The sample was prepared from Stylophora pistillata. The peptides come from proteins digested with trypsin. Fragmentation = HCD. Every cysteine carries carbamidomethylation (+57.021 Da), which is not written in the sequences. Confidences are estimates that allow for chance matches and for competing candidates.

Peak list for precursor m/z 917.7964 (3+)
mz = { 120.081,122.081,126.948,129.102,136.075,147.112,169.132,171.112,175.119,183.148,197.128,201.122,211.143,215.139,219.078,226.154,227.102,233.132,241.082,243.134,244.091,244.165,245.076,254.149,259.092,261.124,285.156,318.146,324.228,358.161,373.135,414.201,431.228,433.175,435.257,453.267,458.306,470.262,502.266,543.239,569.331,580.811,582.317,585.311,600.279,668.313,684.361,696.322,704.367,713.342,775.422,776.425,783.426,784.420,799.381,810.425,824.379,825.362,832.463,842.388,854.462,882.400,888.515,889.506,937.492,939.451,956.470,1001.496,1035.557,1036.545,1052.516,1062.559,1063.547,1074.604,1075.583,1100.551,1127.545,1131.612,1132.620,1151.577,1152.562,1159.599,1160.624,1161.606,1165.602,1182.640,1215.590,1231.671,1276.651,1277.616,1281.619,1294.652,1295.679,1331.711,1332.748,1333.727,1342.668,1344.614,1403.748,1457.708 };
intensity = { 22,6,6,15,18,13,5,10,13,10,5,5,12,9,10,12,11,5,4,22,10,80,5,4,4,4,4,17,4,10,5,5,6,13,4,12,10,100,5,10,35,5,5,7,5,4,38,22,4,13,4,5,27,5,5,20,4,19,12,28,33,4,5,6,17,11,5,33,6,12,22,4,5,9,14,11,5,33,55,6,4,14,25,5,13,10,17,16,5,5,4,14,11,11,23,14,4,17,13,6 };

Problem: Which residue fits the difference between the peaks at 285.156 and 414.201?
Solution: The peaks are 129.045 apart, matching glutamate (E) with residue mass 129.043.

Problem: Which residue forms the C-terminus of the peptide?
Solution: Lysine, written K.

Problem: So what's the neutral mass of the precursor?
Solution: Result 2750.367 Da; calc: (m/z − 1.00728) × 3.

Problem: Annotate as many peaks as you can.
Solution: 129.102 = y1-H2O; 147.112 = y1; 169.132 = int VP-CO; 171.112 = b2; 183.148 = int PL-CO; 197.128 = int VP; 211.143 = int PL; 215.139 = int IE-CO; 219.078 = int M(ox)A; 226.154 = y2-H2O; 227.102 = int EP; 241.082 = int EE-H2O; 243.134 = int IE; 244.091 = int NE; 244.165 = y2; 245.076 = int ED; 259.092 = int EE; 285.156 = b3; 318.146 = int VM(ox)A; 324.228 = int PLL; 358.161 = int LED; 373.135 = int NEE; 414.201 = b4; 433.175 = int DVM(ox)A; 453.267 = int IEPL; 470.262 = y4; 543.239 = b5; 569.331 = y5; 684.361 = y6; 696.322 = b7-NH3; 713.342 = b7; 783.426 = y7; 824.379 = b8-H2O; 825.362 = b8-NH3; 842.388 = b8; 854.462 = y8; 937.492 = y9-CH4SO; 939.451 = b9; 1001.496 = y9; 1052.516 = b10; 1100.551 = y10; 1165.602 = b11; 1215.590 = y11; 1276.651 = b12-H2O; 1277.616 = b12-NH3; 1294.652 = b12; 1344.614 = y12; 1457.708 = y13

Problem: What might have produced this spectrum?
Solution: VANEEGIEPLLELEDVM(ox)AVDVPEPK
Estimated confidence: 99%

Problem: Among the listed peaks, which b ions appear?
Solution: b2, b3, b4, b5, b7, b8, b9, b10, b11 and b12.

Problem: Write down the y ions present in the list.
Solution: y1, y2, y4, y5, y6, y7, y8, y9, y10, y11, y12 and y13.